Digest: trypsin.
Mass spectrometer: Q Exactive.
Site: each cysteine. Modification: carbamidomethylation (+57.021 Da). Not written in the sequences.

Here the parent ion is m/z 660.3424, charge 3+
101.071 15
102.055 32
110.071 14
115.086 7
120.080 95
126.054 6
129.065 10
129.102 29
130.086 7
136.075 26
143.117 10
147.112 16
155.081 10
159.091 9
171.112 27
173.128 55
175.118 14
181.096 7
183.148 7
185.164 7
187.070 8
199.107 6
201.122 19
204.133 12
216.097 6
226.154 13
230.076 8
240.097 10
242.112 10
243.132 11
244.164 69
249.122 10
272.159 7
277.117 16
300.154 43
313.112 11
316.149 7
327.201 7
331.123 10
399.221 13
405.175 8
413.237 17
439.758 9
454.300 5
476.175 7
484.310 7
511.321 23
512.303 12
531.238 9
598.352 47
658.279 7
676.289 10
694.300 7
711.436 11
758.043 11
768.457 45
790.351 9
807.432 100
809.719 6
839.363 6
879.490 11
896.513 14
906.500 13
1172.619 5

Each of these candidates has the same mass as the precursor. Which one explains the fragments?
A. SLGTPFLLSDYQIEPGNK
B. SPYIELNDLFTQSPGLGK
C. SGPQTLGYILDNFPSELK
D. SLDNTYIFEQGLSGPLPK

Candidate D: SLDNTYIFEQGLSGPLPK. Matching the b and y ions to the spectrum gives 2 for A, 2 for B, 2 for C and 13 for D.

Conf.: confident
Labelled peaks:
Imm-F	120.080
y2	244.164
a2	173.128
y6	598.352
y8	768.457
Imm-E	102.055
y1-18	129.102
internal GL	171.112
Imm-Y	136.075
y5	511.321
b2	201.122
y1	147.112
internal FE	277.117
Imm-Q	101.071
y9	896.513
y2-18	226.154
internal DNT-18	313.112
y9-17	879.490
y7	711.436
internal SGP	242.112
internal FE-28	249.122
b6-18	676.289
internal GP	155.081
internal DNT	331.123
internal GL-28	143.117
b5	531.238
b7-17	790.351
y9-18^2	439.758
internal DN	230.076
internal FEQ	405.175
b6	694.300
b3	316.149
y1-17	130.086
internal NT	216.097
y11	1172.619
y4	454.300